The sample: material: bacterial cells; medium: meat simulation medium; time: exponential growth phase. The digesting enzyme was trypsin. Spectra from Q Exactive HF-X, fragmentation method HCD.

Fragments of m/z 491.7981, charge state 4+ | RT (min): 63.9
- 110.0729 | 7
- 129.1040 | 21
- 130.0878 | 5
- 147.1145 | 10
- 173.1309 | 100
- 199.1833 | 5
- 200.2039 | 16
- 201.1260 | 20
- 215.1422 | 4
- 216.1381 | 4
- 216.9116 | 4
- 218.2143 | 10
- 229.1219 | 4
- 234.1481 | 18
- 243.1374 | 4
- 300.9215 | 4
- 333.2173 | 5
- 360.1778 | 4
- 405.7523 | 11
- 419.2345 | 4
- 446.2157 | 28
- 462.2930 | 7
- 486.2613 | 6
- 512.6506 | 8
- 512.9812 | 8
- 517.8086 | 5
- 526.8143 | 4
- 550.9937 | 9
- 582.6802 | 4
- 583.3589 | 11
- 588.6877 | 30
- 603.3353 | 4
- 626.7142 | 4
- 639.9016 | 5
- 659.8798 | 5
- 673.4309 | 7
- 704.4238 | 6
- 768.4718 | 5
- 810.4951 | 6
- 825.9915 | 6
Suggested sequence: SLLDKELIELHNLLVSK
Reliability: 0.99
PTMs: none | Molecular formula: C89H154N22O27 | Calculated monoisotopic mass: 1963.1354 Da | Mass error: +14.2 ppm | Matched intensity: 79% | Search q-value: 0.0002 | Species: Carnobacterium maltaromaticum | Measured neutral mass: 1963.163 Da | Stretches of unproven order: S1-L2, N12-L14
Ions assigned: {"a2+": 173.1309, "y15+++": 588.6877, "y1-H2O+": 129.1040, "b2+": 201.1260, "y2+": 234.1481, "y7++": 405.7523, "y10++": 583.3589, "y1+": 147.1145, "y14+++": 550.9937, "y13+++ isotope": 512.9812, "y13+++": 512.6506, "y6+": 673.4309, "H immonium": 110.0729, "y8++": 462.2930, "y12++": 704.4238, "y7+": 810.4951, "y14++": 825.9915, "internal-LDKE": 486.2613, "y3+": 333.2173, "y13++": 768.4718, "y9-H2O++": 517.8086, "y1-NH3+": 130.0878, "y11++": 639.9016, "internal-EL": 243.1374, "y4-NH3++": 215.1422, "y9++": 526.8143, "y2-H2O+": 216.1381, "internal-LD": 229.1219}